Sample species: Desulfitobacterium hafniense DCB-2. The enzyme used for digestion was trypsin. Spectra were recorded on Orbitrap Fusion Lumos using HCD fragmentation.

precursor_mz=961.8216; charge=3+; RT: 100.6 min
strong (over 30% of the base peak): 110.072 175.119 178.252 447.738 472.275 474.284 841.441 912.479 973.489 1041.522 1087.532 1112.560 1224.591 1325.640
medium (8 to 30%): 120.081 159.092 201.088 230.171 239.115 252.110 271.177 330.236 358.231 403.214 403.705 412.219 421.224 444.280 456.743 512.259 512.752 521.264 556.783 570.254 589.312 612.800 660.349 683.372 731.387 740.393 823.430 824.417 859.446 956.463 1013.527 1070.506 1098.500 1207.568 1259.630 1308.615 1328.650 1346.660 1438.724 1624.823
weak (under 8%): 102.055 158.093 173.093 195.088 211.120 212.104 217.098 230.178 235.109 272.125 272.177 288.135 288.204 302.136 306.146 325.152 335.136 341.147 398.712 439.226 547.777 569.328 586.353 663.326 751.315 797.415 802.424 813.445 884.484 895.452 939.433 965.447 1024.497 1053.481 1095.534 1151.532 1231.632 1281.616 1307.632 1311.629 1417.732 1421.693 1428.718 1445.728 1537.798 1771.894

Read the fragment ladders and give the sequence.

The precursor is at m/z 961.8216, its charge is 3+, and its neutral mass is 2882.443 Da.

Here is the y series, read from the C-terminus and starting from water plus a proton (19.018):
y1 175.119: +156.101 = R
y2 288.204: +113.085 = L/I
y3 474.284: +186.080 = W
y4 589.312: +115.028 = D
y5 660.349: +71.037 = A
y6 731.387: +71.038 = A
y7 802.424: +71.037 = A
y8 859.446: +57.022 = G
y9 973.489: +114.043 = N
y10 1087.532: +114.043 = N
y11 1224.591: +137.059 = H
y12 1325.640: +101.049 = T
y13 1438.724: +113.084 = L/I
y14 1537.798: +99.074 = V
y15 1624.823: +87.025 = S
y16 1771.894: +147.071 = F
Last y ion to MH+: 1111.56 = a gap that this step does not resolve

Start at 1.007 (a proton) and follow the b series from the N-terminus:
b1 358.231: +357.224 = Q with the terminal +229.16
b2 472.275: +114.044 = N
b3 569.328: +97.053 = P
b4 683.372: +114.044 = N
b5 740.393: +57.021 = G
b6 841.441: +101.048 = T
b7 912.479: +71.038 = A
b8 1041.522: +129.043 = E
b9 1112.560: +71.038 = A
b10 1259.630: +147.070 = F
b11 1346.660: +87.030 = S
b12 1445.728: +99.068 = V

With a calculated mass of 2882.426 Da, [TMT6plex]-QNPNGTAEAFSVLTHNNGAAADWLR is the matched peptide. These steps cannot tell L from I.

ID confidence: 0.99
Fragment matches: 1087.532 -> y10 | 474.284 -> y3 | 1041.522 -> b8 | 472.275 -> b2 | 1112.560 -> b9 | 110.072 -> imm(H) | 1224.591 -> y11 | 973.489 -> y9 | 1325.640 -> y12 | 841.441 -> b6 | 912.479 -> b7 | 175.119 -> y1 | 859.446 -> y8 | 1438.724 -> y13 | 120.081 -> imm(F) | 358.231 -> b1 | 1346.660 -> b11 | 1070.506 -> y10-NH3 | 1328.650 -> b11-H2O | 740.393 -> b5 | 683.372 -> b4 | 201.088 -> AE internal | 230.171 -> intact tag | 239.115 -> TH internal | 612.800 -> y11++ | 1259.630 -> b10 | 731.387 -> y6 | 421.224 -> y8-H2O++ | 823.430 -> b6-H2O | 252.110 -> HN internal | 444.280 -> a2 | 1013.527 -> a8 | 159.092 -> imm(W) | 956.463 -> y9-NH3 | 1207.568 -> y11-NH3 | 271.177 -> y2-NH3 | 1308.615 -> y12-NH3 | 1624.823 -> y15 | 330.236 -> a1 | 570.254 -> PNGTAE internal | 824.417 -> b6-NH3 | 589.312 -> y4 | 660.349 -> y5 | 212.104 -> NP internal | 802.424 -> y7 | 813.445 -> a6 | 1024.497 -> b8-NH3 | 288.135 -> AFS-H2O internal | 288.204 -> y2 | 1445.728 -> b12 | 1421.693 -> y13-NH3 | 1771.894 -> y16 | 235.109 -> FS internal | 895.452 -> b7-NH3 | 217.098 -> FS-H2O internal | 1537.798 -> y14 | 306.146 -> AFS internal | 211.120 -> TH-CO internal | 569.328 -> b3 | 884.484 -> a7 | 1095.534 -> b9-NH3 | 1231.632 -> a10 | 173.093 -> TA internal | 272.125 -> AEA internal | 102.055 -> imm(E) | 663.326 -> y12++ | 158.093 -> y1-NH3 | 302.136 -> TAE internal | 1417.732 -> a12 | 1307.632 -> y12-H2O